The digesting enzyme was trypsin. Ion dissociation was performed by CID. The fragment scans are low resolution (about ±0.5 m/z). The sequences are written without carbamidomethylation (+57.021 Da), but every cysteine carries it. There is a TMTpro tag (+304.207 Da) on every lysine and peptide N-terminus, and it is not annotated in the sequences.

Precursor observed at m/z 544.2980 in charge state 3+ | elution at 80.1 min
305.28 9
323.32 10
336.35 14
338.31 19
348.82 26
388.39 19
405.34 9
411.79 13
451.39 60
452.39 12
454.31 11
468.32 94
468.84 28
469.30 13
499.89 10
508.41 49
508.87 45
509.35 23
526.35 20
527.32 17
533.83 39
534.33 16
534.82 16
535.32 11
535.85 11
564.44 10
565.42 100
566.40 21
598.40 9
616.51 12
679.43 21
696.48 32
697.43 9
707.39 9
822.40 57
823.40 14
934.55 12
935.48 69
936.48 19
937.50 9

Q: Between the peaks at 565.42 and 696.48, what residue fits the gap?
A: Delta = 131.06; match: methionine (M) (residue mass 131.04).

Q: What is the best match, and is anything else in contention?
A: CELDIMNK (99%)

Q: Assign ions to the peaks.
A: 348.82 is y3(2+) | 405.34 is y4(2+) | 411.79 is b4(2+) | 451.39 is y1 | 452.39 is y1+i | 468.32 is b5(2+) | 533.83 is b6(2+) | 565.42 is y2 | 566.40 is y2+i | 679.43 is a3 or y3-NH3 | 696.48 is y3 | 697.43 is y3+i | 707.39 is b3 | 822.40 is b4 | 823.40 is b4+i | 935.48 is b5 | 936.48 is b5+i